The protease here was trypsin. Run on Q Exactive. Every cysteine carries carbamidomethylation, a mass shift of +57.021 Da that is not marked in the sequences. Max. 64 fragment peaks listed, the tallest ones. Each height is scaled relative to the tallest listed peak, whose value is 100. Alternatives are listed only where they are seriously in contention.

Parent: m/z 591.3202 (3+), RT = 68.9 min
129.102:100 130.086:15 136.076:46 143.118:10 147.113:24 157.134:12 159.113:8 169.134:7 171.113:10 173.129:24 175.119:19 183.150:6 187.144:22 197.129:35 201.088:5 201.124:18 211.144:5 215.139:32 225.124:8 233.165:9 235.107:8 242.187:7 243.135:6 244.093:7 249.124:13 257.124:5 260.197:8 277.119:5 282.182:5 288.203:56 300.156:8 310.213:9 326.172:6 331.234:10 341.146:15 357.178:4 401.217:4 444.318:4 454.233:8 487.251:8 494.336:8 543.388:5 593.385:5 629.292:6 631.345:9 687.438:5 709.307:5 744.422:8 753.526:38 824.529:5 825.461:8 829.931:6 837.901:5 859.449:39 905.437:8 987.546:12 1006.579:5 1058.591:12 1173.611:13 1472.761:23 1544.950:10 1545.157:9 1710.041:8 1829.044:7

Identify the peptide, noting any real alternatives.
* ISVGLEDAKDIIDDLR (almost certain)

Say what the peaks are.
[(173.129, "a2"), (175.119, "y1"), (201.124, "b2"), (282.182, "b3-H2O"), (288.203, "y2"), (300.156, "internal GLE"), (631.345, "y5"), (744.422, "y6"), (829.931, "y15++"), (859.449, "y7"), (987.546, "y8"), (1058.591, "y9"), (1173.611, "y10"), (1472.761, "y13")]
Likely interfering peptide: ELETIKPQDLISIKPIVIALK, charge 4, m/z 591.12; its peaks: y1 147.113, b2 243.135, y2 260.197, y3 331.234, y4 444.318, y5 543.388, y7 753.526